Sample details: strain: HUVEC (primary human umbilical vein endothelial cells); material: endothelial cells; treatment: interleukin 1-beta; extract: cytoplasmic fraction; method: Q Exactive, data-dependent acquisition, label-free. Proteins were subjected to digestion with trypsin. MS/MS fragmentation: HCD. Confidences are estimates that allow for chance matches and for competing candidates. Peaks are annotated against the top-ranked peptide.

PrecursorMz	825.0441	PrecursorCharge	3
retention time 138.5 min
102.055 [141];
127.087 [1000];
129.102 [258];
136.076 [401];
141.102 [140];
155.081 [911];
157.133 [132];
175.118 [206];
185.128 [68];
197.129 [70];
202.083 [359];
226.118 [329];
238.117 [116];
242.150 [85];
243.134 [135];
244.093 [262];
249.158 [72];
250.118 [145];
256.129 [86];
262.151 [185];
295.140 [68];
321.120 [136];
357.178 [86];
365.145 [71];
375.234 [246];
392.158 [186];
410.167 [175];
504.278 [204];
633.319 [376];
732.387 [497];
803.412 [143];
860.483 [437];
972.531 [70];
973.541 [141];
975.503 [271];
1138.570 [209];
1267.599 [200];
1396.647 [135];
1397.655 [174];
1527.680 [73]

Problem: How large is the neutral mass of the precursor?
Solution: A neutral mass of 2472.110 Da follows from (m/z − 1.00728) × 3.

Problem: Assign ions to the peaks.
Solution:
y1 +R	175.118
y2 +S	262.151
y3 +I	375.234
y4 +E	504.278
y5 +E	633.319
y6 +V	732.387
y7 +K	860.483
y8 +D	975.503
y9 +Y	1138.570
y11 +EE	1396.647
b2 +GP	155.081
b3 +A	226.118
b4-H2O	295.140
b5-NH3	410.167
a2	127.087
int(SN)	202.083
int(PAS-H2O)	238.117
int(EI)	243.134
int(DQ)	244.093
int(PAS)	256.129
int(LDQ)	357.178
int(SNY)	365.145
imm. E	102.055
imm. Y	136.076
y11 13C	1397.655

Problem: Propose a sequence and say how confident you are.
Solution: GPASNYLDQMEEYDKVEEISR
Probability correct: 99%

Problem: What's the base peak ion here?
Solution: The peak at m/z 127.087 is assigned to a2, which represents the first 2 residues (GP), charge 1+, minus CO.